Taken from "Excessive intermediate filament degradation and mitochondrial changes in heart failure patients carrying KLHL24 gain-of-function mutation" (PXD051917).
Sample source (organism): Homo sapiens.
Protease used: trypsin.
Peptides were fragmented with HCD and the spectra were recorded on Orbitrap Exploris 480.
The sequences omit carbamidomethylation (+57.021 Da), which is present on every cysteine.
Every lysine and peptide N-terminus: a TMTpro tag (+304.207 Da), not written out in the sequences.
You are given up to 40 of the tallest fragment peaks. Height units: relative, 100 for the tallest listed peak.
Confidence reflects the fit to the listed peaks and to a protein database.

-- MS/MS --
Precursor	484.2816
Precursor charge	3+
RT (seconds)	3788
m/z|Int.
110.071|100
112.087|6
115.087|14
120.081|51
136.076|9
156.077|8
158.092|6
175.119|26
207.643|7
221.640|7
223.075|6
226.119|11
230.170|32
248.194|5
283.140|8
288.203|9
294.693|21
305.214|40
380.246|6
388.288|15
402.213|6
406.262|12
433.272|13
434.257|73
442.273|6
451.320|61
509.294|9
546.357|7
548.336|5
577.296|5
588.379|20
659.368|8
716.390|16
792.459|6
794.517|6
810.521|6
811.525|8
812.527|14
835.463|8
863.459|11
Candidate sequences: {"EPQGFHK": "99%"}
Calculated monoisotopic mass: 1449.8225 Da | Mass error: +0.3 ppm | Intensity explained: 65% | Backbone bonds with an ion: 5 of 6 | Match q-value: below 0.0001 | Neutral mass: 1449.823 Da
Peak labels: 451.320 [y1], 588.379 [y2], 294.693 [y2²⁺], 509.294 [y6²⁺], 434.257 [b1], 659.368 [b3], 716.390 [b4], 863.459 [b5], 406.262 [a1], 835.463 [a5], 226.119 [int(PQ)], 283.140 [int(PQG)], 110.071 [immonium H], 120.081 [immonium F], 305.214 [cleaved tag]